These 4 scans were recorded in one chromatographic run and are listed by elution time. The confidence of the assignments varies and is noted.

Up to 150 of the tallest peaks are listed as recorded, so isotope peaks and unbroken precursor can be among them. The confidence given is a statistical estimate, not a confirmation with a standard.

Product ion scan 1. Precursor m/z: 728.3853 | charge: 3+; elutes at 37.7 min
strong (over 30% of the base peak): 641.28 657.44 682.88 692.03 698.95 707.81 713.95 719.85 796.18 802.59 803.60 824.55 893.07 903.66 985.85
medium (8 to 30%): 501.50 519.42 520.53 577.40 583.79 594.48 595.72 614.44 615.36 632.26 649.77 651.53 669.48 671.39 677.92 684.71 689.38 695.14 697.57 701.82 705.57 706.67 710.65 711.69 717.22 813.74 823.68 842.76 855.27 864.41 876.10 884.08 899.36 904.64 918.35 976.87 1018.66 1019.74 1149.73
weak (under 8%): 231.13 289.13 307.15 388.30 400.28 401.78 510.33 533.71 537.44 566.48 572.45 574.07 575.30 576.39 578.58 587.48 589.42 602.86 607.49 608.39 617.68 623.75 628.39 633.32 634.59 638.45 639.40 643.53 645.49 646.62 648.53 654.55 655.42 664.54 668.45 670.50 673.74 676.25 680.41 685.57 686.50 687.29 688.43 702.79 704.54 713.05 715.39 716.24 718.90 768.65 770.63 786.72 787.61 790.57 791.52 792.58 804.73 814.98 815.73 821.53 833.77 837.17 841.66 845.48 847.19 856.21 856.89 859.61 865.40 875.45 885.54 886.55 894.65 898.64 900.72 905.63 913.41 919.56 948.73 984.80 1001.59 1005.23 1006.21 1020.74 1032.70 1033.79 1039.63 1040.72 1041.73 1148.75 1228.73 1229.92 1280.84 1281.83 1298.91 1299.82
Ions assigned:
289.13  y2
388.30  y3
501.50  y4 or y9-NH3²⁺
519.42  b9²⁺
577.40  b5-NH3
578.58  b5-NH3 iso1
583.79  b10²⁺
594.48  b5
641.28  b11²⁺
648.53  y5
657.44  y17³⁺
697.57  y12²⁺
705.57  y6
790.57  b7
802.59  y7
803.60  y7 iso1
864.41  y15²⁺
903.66  y8
904.64  y8 iso1
1018.66  y9
1019.74  y9 iso1
Suggested sequence: TLGK[Carbamidomethyl]HPVSC[Carbamidomethyl]KDTPGFIVNR, very weak; or [Carbamidomethyl]-TLGKHPVSC[Carbamidomethyl]KDTPGFIVNR, very weak; or TLGKH[Carbamidomethyl]PVSC[Carbamidomethyl]KDTPGFIVNR, very weak
The doubt is over which residue is modified.

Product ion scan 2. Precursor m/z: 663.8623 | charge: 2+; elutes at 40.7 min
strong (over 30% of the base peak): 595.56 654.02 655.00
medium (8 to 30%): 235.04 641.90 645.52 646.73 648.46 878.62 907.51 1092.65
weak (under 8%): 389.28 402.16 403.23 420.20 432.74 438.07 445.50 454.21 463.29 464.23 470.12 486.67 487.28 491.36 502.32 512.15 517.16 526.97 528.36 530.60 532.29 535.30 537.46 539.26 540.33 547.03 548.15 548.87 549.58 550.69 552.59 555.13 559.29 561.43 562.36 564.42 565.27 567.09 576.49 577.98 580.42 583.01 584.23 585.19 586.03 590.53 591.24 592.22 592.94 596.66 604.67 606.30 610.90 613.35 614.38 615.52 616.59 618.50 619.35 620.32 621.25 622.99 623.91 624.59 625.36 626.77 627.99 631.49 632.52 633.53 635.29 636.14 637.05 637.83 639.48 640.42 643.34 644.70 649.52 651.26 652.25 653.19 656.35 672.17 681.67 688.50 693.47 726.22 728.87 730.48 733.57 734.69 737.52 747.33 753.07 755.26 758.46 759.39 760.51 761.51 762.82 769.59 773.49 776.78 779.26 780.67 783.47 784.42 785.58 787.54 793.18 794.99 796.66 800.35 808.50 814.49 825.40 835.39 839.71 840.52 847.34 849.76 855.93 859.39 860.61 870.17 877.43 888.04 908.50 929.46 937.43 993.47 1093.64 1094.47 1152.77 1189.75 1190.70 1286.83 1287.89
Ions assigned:
235.04  b2
402.16  b3-H2O
502.32  y4
539.26  a4
595.56  y9²⁺
613.35  y5-H2O
631.49  y5
655.00  precursor-H2O²⁺
907.51  y7
908.50  y7 iso1
1092.65  y8
1093.64  y8 iso1
Suggested sequence: HPK[Carbamidomethyl]FEEILTR, strong

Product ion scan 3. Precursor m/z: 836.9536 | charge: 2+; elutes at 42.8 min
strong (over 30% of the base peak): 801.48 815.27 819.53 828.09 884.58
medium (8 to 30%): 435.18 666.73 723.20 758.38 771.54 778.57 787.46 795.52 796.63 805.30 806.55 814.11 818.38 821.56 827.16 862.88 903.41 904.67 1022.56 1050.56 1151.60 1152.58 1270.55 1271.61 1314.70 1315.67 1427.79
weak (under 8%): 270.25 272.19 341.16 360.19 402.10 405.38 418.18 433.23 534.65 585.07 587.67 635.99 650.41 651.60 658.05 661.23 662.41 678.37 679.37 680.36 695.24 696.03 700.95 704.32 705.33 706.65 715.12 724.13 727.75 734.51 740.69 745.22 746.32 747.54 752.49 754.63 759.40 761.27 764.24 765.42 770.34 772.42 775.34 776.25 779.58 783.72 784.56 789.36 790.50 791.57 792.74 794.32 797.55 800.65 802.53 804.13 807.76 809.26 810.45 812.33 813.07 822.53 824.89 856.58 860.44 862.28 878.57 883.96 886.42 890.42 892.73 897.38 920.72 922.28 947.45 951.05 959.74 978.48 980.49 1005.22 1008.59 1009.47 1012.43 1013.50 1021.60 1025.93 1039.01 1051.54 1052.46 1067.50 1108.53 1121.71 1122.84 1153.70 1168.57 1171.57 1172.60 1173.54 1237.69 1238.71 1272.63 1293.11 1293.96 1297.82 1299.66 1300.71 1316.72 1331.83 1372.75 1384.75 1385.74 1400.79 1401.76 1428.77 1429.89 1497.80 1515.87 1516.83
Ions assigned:
272.19  y2
341.16  b3
435.18  y3
666.73  y10²⁺
678.37  y5
723.20  y11²⁺
734.51  b6-H2O
752.49  b6
806.55  y6
903.41  y7-NH3
1050.56  y8-NH3
1051.54  y8-NH3 iso1
1067.50  y8
1151.60  y9-NH3
1152.58  y9-NH3 iso1
1168.57  y9
1237.69  b10
1314.70  y10-NH3
1315.67  y10-NH3 iso1
1400.79  b11
1427.79  y11-NH3
1428.77  y11-NH3 iso1
1497.80  b12
Suggested sequence: VKIYTFNQSRYPR with an M+1 precursor, very strong

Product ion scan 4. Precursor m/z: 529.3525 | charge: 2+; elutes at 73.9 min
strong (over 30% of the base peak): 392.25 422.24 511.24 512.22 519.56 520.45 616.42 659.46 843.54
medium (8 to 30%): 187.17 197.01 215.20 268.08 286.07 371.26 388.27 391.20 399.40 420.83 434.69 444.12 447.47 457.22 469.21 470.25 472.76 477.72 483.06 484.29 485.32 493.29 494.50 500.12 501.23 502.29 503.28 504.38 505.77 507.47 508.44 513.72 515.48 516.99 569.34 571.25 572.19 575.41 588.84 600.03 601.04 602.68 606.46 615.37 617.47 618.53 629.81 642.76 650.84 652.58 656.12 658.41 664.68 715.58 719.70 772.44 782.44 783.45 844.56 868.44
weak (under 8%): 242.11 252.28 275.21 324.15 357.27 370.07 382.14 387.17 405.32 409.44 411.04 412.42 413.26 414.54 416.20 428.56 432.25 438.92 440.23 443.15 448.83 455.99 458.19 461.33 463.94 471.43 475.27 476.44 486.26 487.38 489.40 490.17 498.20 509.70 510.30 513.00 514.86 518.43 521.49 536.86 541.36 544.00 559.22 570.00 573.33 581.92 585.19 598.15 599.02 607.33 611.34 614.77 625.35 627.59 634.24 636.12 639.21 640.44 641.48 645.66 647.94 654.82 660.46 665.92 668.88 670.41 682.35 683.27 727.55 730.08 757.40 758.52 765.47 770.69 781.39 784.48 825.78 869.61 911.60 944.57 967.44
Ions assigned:
187.17  a2
197.01  b2-H2O
215.20  b2
268.08  b3-H2O
275.21  y2
286.07  b3
371.26  a4 or y3-NH3
388.27  y3
399.40  b4
422.24  y8²⁺
484.29  y4-NH3
501.23  y4
520.45  precursor-H2O²⁺
659.46  y6
660.46  y6 iso1
670.41  b7
765.47  b8-H2O
772.44  y7
783.45  b8
784.48  b8 iso1
843.54  y8
844.56  y8 iso1
911.60  b9
944.57  y9
Suggested sequence: LTALGTILKK, very strong

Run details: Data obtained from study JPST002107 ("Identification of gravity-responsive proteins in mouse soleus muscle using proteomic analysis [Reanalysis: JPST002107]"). The sample originates from Mus musculus. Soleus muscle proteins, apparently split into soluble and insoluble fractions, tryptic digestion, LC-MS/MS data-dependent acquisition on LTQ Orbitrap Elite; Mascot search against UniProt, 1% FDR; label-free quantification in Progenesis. Cleaved with trypsin. The spectra were recorded on LTQ Orbitrap Elite. Fragment m/z values are accurate only to about 0.5.